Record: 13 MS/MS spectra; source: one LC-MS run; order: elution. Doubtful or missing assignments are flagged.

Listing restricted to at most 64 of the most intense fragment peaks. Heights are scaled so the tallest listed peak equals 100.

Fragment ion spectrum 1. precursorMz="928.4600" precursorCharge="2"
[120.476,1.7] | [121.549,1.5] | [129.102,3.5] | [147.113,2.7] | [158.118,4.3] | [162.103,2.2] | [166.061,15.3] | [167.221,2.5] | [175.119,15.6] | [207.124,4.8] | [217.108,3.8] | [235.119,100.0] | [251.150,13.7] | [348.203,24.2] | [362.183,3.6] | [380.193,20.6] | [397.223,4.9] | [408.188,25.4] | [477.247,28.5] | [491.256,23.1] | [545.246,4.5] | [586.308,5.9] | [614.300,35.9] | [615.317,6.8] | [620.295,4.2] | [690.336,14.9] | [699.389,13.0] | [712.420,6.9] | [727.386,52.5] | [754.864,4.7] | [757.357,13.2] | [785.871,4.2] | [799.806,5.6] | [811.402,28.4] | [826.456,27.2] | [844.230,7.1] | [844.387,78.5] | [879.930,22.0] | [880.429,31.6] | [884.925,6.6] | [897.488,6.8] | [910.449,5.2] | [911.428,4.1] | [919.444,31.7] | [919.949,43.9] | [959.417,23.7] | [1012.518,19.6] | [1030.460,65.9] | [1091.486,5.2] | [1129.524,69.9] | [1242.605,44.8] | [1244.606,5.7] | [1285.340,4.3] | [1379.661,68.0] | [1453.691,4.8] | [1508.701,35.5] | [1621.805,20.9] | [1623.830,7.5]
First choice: PHLEHLVADSHESTQR - 90%
Neutral mass: 1854.905 Da
Assignments:
- y1, 175.119
- y4, 491.256
- y5, 620.295
- y6, 757.357
- y7, 844.387
- y8, 959.417
- y9, 1030.460
- y10, 1129.524
- y11, 1242.605
- y12, 1379.661
- y12^2, 690.336
- y13, 1508.701
- y13^2, 754.864
- y14, 1621.805
- y14^2, 811.402
- y15^2, 879.930
- b2, 235.119
- b3, 348.203
- b4, 477.247
- b5, 614.300
- b6, 727.386
- b7, 826.456
- b8, 897.488
- b9, 1012.518
- b2-H2O, 217.108
- a2, 207.124
- a5, 586.308
- a6, 699.389
- parent-H2O^2, 919.444
- parent-NH3^2, 919.949
- internal HL, 251.150
- internal HLE-H2O, 362.183
- internal HLE, 380.193
- y15^2 13C, 880.429

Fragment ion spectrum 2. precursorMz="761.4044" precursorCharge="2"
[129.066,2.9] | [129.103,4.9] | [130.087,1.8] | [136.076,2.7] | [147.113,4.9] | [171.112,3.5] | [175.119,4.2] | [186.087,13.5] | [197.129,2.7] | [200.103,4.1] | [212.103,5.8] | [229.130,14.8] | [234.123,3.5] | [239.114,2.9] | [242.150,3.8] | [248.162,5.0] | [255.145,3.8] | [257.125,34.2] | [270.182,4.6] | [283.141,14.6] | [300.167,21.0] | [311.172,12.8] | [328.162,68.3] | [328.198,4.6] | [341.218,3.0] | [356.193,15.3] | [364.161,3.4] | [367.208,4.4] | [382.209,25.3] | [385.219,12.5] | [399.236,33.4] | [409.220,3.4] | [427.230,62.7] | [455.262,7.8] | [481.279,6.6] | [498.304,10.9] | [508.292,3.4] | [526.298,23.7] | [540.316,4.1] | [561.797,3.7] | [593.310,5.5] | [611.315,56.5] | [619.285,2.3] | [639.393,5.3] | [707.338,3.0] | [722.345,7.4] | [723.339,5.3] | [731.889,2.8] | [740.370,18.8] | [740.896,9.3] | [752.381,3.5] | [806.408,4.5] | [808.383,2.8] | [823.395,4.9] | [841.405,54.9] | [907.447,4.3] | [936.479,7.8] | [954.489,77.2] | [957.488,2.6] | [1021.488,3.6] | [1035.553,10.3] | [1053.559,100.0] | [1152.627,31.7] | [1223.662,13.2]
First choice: [Acetyl]-AGGAAVVITEPEHTK - 90%
Neutral mass: 1520.794 Da
Assignments:
- y1, 147.113
- y2, 248.162
- y3, 385.219
- y5, 611.315
- y7, 841.405
- y8, 954.489
- y9, 1053.559
- y10, 1152.627
- y11, 1223.662
- y1-H2O, 129.103
- y1-NH3, 130.087
- y3-H2O, 367.208
- y5-H2O, 593.310
- y6-H2O, 722.345
- y7-H2O, 823.395
- y8-H2O, 936.479
- y9-H2O, 1035.553
- a3, 200.103
- internal GA, 129.066
- internal AV, 171.112
- internal GGA, 186.087
- internal HT, 239.114
- internal AAV, 242.150
- internal GGAA, 257.125
- internal AVV, 270.182
- internal AAVV, 341.218
- internal PEH, 364.161

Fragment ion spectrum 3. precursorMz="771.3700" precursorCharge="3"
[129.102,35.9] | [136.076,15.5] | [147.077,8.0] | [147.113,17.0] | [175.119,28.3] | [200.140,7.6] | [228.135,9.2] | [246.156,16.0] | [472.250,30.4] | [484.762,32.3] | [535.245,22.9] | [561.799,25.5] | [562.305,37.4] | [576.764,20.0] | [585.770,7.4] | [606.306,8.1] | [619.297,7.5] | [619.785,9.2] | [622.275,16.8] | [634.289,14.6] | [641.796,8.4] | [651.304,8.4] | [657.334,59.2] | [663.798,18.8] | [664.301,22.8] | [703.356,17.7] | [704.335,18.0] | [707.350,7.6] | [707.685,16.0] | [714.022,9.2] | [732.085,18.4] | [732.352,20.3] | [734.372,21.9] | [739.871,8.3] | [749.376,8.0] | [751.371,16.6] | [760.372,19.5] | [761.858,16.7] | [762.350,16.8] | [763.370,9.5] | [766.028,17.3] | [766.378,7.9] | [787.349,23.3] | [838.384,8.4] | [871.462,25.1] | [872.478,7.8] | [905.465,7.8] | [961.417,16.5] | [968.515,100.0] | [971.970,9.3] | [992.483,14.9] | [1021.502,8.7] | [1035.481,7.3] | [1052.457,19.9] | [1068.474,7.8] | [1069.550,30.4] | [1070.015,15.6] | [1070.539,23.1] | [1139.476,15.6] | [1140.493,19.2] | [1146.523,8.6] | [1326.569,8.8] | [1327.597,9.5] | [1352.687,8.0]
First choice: SSPVN[Deamidated]NHHSPGQTPTLGQPEAR - 40% or SSPVNN[Deamidated]HHSPGQTPTLGQPEAR - 40% or SSPVNNHHSPGQ[Deamidated]TPTLGQPEAR - 10%
The doubt is over which residue is modified.
Neutral mass: 2311.088 Da
Assignments under the best match:
- y1, 175.119
- y2, 246.156
- y4, 472.250
- y6, 657.334
- y8, 871.462
- y9, 968.515
- y9^2, 484.762
- b9, 961.417
- b12^2, 622.275
- b13-H2O, 1326.569
- b13-H2O^2, 663.798
- a2, 147.077
- b13-H2O^2 13C, 664.301

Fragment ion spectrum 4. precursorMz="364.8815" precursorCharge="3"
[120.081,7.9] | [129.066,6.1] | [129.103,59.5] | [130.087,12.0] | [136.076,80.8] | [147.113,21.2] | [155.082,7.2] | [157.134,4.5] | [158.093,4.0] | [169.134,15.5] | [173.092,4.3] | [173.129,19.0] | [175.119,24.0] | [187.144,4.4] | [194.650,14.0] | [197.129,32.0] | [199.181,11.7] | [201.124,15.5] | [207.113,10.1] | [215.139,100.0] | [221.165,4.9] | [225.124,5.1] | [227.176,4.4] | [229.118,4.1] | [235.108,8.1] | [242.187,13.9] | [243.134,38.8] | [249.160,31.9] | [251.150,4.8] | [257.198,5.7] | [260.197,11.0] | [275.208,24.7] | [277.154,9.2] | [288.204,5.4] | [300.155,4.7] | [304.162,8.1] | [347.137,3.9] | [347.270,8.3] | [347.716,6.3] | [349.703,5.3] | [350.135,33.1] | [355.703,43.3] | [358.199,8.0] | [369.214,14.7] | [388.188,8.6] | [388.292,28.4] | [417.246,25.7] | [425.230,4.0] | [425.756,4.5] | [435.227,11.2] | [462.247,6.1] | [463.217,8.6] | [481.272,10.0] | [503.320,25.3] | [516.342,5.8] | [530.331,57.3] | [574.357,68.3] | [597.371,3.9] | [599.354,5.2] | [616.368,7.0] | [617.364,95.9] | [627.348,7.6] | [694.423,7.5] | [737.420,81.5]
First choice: LEIYADLKK - 99%
Neutral mass: 1091.623 Da
Assignments:
- y1, 147.113
- y2, 275.208
- y3, 388.292
- y3^2, 194.650
- y4, 503.320
- y5, 574.357
- y6, 737.420
- y6^2, 369.214
- y7^2, 425.756
- b2, 243.134
- y1-H2O, 129.103
- y1-NH3, 130.087
- y2-H2O, 257.198
- y7-NH3^2, 417.246
- y8-H2O^2, 481.272
- b2-H2O, 225.124
- a2, 215.139
- internal DL-CO, 201.124
- internal YA-CO, 207.113
- internal DL, 229.118
- internal YA, 235.108
- internal LK, 242.187
- internal IY-CO, 249.160
- internal IY, 277.154
- internal ADL, 300.155
- internal YAD, 350.135
- internal IYAD, 463.217
- immonium Y, 136.076

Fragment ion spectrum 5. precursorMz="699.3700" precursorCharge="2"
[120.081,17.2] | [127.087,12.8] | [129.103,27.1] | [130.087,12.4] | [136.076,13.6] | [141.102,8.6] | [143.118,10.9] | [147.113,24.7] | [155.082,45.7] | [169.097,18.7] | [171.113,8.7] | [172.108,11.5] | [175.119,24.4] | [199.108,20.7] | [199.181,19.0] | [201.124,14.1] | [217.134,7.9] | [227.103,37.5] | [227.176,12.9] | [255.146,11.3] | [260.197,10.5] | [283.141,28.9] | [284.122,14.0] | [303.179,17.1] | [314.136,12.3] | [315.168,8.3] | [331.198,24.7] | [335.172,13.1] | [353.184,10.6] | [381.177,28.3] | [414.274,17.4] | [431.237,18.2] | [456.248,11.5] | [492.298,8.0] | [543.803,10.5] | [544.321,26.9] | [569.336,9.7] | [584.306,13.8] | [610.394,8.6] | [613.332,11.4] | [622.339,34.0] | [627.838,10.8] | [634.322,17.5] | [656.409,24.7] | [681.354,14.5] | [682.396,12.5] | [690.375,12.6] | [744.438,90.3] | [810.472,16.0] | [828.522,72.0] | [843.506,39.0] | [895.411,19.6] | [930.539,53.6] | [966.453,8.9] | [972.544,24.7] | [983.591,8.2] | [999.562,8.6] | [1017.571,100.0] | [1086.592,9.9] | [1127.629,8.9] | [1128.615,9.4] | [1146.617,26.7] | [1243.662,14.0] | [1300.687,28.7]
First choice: PGPESSVSLLQGAR - 99%
Neutral mass: 1396.725 Da
Assignments:
- y1, 175.119
- y3, 303.179
- y4, 431.237
- y5, 544.321
- y7, 744.438
- y8, 843.506
- y9, 930.539
- y10, 1017.571
- y11, 1146.617
- y12, 1243.662
- y12^2, 622.339
- y13, 1300.687
- b2, 155.082
- b4, 381.177
- y10-H2O, 999.562
- y12-H2O^2, 613.332
- a2, 127.087
- a4, 353.184
- parent-H2O^2, 690.375
- internal PE-CO, 199.108
- internal LL-CO, 199.181
- internal SL, 201.124
- internal PE, 227.103
- internal LL, 227.176
- internal PES, 314.136

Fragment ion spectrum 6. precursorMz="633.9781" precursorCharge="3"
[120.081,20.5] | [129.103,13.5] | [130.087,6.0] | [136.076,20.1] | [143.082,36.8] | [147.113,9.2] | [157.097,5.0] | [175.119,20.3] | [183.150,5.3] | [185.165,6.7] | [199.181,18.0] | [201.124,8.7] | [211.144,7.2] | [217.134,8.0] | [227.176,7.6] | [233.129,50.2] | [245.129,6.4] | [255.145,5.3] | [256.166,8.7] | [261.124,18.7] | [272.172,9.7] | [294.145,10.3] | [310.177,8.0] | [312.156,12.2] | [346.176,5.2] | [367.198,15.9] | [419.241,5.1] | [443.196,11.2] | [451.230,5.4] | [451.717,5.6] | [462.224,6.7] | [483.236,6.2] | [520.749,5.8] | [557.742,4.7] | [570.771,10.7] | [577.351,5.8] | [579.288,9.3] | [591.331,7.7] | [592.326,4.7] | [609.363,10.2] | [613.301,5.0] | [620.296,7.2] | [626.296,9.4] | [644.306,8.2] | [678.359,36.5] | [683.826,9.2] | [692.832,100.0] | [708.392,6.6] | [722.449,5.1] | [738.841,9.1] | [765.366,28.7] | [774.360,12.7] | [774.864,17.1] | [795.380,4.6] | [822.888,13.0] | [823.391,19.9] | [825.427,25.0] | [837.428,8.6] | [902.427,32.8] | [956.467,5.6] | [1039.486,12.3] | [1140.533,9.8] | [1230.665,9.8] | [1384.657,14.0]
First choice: [Carbamyl]-VLPYPFTHHWQFER - 99%
Neutral mass: 1898.912 Da
Assignments:
- y1, 175.119
- y3, 451.230
- y4, 579.288
- y5, 765.366
- y6, 902.427
- y6^2, 451.717
- y7, 1039.486
- y8, 1140.533
- y8^2, 570.771
- y9^2, 644.306
- y10, 1384.657
- y10^2, 692.832
- y11^2, 774.360
- y12^2, 822.888
- b1, 143.082
- b2, 256.166
- y10-H2O^2, 683.826
- internal LP-CO, 183.150
- internal LP, 211.144
- internal PF-CO, 217.134
- internal PY-CO, 233.129
- internal PF, 245.129
- internal PY, 261.124
- internal PFT, 346.176
- internal PFTH, 483.236
- internal PFTHH, 620.296
- immonium F, 120.081
- immonium Y, 136.076
- y11^2 13C, 774.864
- y12^2 13C, 823.391

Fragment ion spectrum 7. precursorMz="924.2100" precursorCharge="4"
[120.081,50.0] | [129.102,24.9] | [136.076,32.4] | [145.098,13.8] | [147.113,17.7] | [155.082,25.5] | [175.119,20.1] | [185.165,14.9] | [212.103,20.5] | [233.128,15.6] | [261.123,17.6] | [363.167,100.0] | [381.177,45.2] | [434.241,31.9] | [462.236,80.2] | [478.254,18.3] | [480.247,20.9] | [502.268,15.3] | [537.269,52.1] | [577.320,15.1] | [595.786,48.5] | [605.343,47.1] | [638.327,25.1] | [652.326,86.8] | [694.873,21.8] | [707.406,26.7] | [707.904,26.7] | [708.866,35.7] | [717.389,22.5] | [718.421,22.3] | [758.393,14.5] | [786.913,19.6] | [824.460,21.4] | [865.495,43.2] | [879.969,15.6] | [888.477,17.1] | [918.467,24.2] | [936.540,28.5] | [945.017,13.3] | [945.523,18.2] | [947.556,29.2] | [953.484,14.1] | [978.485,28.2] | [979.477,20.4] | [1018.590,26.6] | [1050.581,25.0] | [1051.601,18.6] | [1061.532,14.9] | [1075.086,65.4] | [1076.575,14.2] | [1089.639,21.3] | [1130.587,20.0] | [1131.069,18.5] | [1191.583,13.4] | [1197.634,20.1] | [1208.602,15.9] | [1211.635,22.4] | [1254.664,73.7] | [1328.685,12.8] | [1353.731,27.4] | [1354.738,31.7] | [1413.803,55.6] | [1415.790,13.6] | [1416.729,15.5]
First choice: [Gln->pyro-Glu]-QPATVGMAEGNFSGSQPYLQSFPNLAAGSLLVGHHK - 90%
Neutral mass: 3692.811 Da
Assignments:
- y1, 147.113
- y4, 478.254
- y5, 577.320
- y9, 947.556
- y10, 1018.590
- y14, 1413.803
- y14^2, 707.406
- y16^2, 824.460
- y17^2, 888.477
- y18^2, 945.017
- y20^2, 1075.086
- y24^2, 1254.664
- b4, 381.177
- b5, 480.247
- b6, 537.269
- y1-H2O, 129.102
- y17-NH3^2, 879.969
- y21-NH3^2, 1130.587
- b4-H2O, 363.167
- b5-H2O, 462.236
- internal PN, 212.103
- internal PY-CO, 233.128
- internal PY, 261.123
- internal QPYL, 502.268
- immonium F, 120.081
- immonium Y, 136.076
- y14^2 13C, 707.904
- y18^2 13C, 945.523

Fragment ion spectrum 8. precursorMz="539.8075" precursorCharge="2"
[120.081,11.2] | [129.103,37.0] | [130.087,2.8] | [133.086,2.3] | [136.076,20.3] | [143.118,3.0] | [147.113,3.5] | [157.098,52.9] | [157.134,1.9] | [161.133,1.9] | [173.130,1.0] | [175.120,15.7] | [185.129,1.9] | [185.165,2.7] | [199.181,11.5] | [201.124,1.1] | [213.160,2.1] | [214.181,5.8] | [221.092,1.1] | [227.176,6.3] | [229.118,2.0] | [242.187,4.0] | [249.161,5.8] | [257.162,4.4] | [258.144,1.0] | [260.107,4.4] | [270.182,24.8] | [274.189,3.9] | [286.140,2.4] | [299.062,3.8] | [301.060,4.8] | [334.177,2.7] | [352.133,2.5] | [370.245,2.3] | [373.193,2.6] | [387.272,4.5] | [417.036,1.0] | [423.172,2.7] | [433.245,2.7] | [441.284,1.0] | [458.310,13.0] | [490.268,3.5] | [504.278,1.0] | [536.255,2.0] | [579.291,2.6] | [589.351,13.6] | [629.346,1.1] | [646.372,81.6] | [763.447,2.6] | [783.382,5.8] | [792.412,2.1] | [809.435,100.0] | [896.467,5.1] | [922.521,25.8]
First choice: [Carbamyl]-LLYGMALVR - 99%
Neutral mass: 1077.600 Da
Assignments:
- y1, 175.120
- y2, 274.189
- y3, 387.272
- y4, 458.310
- y5, 589.351
- y6, 646.372
- y7, 809.435
- y8, 922.521
- b1, 157.098
- b2, 270.182
- b3, 433.245
- b4, 490.268
- y2-NH3, 257.162
- y3-NH3, 370.245
- y4-NH3, 441.284
- y6-NH3, 629.346
- y7-NH3, 792.412
- a1, 129.103
- a2, 242.187
- internal AL-CO, 157.134
- internal AL, 185.129
- internal LV-CO, 185.165
- internal LV, 213.160
- internal YG, 221.092
- internal GMA, 260.107
- internal LYG, 334.177
- internal YGM, 352.133
- internal GMAL, 373.193
- internal YGMA, 423.172
- immonium Y, 136.076

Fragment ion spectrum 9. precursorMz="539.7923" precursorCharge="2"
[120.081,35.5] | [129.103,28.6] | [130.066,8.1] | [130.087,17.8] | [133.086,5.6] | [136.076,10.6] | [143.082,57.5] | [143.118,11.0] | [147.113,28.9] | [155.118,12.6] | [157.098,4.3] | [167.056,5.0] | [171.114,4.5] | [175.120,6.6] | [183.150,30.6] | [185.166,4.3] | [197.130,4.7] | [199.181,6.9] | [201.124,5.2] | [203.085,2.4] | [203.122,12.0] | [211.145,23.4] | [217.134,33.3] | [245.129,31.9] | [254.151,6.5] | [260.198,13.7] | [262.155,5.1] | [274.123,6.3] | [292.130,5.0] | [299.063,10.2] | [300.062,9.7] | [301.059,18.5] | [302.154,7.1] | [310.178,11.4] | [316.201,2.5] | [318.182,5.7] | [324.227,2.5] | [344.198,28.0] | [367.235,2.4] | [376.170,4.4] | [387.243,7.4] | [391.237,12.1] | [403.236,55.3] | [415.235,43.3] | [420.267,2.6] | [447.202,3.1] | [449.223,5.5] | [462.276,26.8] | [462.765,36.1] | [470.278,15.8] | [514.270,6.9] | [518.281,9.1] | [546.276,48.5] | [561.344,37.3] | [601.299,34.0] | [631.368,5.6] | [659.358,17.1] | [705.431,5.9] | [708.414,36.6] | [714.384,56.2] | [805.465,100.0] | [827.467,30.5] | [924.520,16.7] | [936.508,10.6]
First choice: [Carbamyl]-VMPFVAMIK - 99%
Neutral mass: 1077.570 Da
Assignments:
- y1, 147.113
- y2, 260.198
- y3, 391.237
- y4, 462.276
- y5, 561.344
- y6, 708.414
- y7, 805.465
- y7^2, 403.236
- y8, 936.508
- b1, 143.082
- b2, 274.123
- y1-H2O, 129.103
- y1-NH3, 130.087
- internal VAM, 302.154
- internal FVA, 318.182
- internal PFV, 344.198
- internal MPF, 376.170
- internal PFVA, 415.235
- internal FVAM, 449.223
- internal PFVAM, 546.276
- internal PFVAMI, 659.358
- immonium F, 120.081

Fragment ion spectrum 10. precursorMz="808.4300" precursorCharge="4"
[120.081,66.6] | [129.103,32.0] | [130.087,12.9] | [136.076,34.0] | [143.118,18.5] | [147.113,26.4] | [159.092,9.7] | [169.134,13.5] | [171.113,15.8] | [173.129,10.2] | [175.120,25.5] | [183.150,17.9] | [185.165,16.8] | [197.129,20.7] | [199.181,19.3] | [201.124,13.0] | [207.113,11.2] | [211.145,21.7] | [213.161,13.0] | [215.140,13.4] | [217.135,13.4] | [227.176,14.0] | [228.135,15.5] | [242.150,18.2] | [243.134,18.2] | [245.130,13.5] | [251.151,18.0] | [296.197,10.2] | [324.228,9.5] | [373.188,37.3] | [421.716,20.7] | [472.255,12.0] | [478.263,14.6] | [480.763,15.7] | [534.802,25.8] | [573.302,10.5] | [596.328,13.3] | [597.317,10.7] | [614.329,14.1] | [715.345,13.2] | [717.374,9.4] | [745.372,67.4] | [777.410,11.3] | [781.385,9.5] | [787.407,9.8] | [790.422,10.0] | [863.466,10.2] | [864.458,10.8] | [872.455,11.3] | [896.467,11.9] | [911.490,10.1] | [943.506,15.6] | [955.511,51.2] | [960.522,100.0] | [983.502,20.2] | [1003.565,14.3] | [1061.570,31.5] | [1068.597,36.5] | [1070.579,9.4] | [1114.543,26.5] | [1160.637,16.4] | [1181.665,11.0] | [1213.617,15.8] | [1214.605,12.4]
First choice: HIYSLMPLLLEAQSTPFQVTPSTMANIVK isolated at M+1 - 90%
Neutral mass: 3229.691 Da (M+1 peak)
Assignments:
- y1, 147.113
- y8, 863.466
- y9, 960.522
- y9^2, 480.763
- y10, 1061.570
- y11, 1160.637
- b2, 251.151
- b5, 614.329
- b6, 745.372
- b6^2, 373.188
- b7^2, 421.716
- b8, 955.511
- b8^2, 478.263
- b9, 1068.597
- b9^2, 534.802
- b10, 1181.665
- y1-H2O, 129.103
- y1-NH3, 130.087
- y9-NH3^2, 472.255
- b14-NH3^2, 790.422
- a6, 717.374
- internal SL-CO, 173.129
- internal PL-CO, 183.150
- internal IV-CO, 185.165
- internal LL-CO, 199.181
- internal SL, 201.124
- internal PL, 211.145
- internal IV, 213.161
- internal LE-CO, 215.140
- internal PF-CO, 217.135
- internal LL, 227.176
- internal QV, 228.135
- internal LE, 243.134
- internal PF, 245.130
- internal PLL, 324.228
- internal PFQVT, 573.302
- immonium F, 120.081
- immonium Y, 136.076

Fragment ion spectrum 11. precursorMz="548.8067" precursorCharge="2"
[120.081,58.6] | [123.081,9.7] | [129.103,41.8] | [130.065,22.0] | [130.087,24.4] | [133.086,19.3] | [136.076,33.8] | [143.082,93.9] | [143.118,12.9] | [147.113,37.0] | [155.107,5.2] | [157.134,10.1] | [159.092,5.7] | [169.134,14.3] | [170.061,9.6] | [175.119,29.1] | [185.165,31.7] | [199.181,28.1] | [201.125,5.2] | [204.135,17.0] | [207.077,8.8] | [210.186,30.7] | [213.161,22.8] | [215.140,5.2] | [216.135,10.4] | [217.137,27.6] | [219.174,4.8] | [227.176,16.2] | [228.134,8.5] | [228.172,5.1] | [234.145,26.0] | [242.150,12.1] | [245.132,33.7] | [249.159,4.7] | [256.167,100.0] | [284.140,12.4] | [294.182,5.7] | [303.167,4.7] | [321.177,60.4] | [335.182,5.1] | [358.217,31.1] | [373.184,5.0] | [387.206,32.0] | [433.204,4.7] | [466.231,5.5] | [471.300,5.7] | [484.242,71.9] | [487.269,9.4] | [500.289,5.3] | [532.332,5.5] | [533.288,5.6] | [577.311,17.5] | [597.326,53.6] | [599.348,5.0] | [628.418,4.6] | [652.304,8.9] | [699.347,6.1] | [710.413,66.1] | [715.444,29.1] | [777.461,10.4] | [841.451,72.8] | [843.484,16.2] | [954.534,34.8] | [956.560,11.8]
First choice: [Carbamyl]-VLMLLYSSK - 99%
Neutral mass: 1095.599 Da
Assignments:
- y1, 147.113
- y2, 234.145
- y3, 321.177
- y4, 484.242
- y5, 597.326
- y6, 710.413
- y7, 841.451
- y8, 954.534
- b1, 143.082
- b2, 256.167
- b3, 387.206
- b4, 500.289
- y1-H2O, 129.103
- y1-NH3, 130.087
- y2-H2O, 216.135
- y3-H2O, 303.167
- y4-H2O, 466.231
- a2, 228.172
- internal LL-CO, 199.181
- internal LM-CO, 217.137
- internal LL, 227.176
- internal LM, 245.132
- internal LML, 358.217
- internal LMLL, 471.300
- immonium Y, 136.076

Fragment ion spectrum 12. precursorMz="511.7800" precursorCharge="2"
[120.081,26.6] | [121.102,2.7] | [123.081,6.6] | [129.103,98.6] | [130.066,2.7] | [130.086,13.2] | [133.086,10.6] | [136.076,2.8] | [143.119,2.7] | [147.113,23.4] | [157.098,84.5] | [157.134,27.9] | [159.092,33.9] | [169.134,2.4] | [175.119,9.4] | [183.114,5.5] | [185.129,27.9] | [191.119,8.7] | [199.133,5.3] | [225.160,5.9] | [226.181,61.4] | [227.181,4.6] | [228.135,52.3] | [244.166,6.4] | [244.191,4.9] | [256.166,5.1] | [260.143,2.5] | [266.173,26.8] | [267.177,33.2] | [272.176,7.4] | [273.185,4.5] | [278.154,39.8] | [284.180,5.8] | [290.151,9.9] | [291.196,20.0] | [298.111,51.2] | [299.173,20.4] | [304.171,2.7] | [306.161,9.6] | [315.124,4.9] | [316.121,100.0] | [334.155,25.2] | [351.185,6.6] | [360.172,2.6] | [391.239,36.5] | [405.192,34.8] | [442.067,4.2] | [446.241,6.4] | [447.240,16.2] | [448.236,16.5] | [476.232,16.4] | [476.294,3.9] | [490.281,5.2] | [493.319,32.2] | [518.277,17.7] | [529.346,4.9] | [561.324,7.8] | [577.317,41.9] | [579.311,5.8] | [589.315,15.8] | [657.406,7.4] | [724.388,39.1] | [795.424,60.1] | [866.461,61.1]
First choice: [Carbamyl]-LAAFWLMK - 99%
Neutral mass: 1021.545 Da
Assignments:
- y1, 147.113
- y2, 278.154
- y3, 391.239
- y4, 577.317
- y5, 724.388
- y6, 795.424
- y7, 866.461
- b1, 157.098
- b2, 228.135
- b3, 299.173
- b4, 446.241
- y1-NH3, 130.086
- y2-H2O, 260.143
- a1, 129.103
- internal AAF, 290.151
- internal FW-CO, 306.161
- internal FW, 334.155
- internal AFW, 405.192
- internal FWL, 447.240
- internal AAFW, 476.232
- internal AFWL, 518.277
- immonium F, 120.081
- immonium W, 159.092

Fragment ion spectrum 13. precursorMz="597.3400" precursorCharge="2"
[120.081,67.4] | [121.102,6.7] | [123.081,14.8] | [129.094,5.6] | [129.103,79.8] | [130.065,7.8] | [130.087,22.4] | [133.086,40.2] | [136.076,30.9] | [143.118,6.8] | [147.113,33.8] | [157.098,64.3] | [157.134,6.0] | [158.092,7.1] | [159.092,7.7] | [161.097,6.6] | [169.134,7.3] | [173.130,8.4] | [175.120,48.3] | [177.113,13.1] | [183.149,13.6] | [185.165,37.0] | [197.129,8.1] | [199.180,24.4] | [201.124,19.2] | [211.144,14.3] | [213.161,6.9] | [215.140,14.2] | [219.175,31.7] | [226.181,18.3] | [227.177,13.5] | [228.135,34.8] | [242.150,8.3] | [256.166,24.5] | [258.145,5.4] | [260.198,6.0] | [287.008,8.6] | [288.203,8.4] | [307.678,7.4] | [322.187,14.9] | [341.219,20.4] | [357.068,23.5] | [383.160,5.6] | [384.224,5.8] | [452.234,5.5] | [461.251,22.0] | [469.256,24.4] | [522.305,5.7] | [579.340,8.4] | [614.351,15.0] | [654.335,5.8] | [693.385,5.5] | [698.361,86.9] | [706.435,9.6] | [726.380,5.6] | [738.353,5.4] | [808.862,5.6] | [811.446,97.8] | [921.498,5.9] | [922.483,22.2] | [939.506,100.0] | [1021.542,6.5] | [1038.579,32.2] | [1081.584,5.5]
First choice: [Acetyl]-LVQITQFFR - 99%
Neutral mass: 1192.665 Da
Assignments:
- y1, 175.120
- y2, 322.187
- y3, 469.256
- y5, 698.361
- y6, 811.446
- y7, 939.506
- y8, 1038.579
- y1-NH3, 158.092
- y3-NH3, 452.234
- y7-H2O, 921.498
- y7-NH3, 922.483
- y7-H2O^2, 461.251
- y8-NH3, 1021.542
- a2, 227.177
- internal IT-H2O, 197.129
- internal IT, 215.140
- internal VQ, 228.135
- internal QI, 242.150
- internal VQI, 341.219
- immonium F, 120.081

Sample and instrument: The sample was taken from Homo sapiens. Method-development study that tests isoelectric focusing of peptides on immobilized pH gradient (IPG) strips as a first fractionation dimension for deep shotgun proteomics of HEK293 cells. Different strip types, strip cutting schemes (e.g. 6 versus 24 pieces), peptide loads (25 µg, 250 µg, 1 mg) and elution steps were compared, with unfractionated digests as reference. Experimental condition: run type: fraction series; strain: HEK293; material: cells; dose: 250 µg peptide; fraction: 05. Protease: trypsin. For these spectra the fragmentation method was HCD.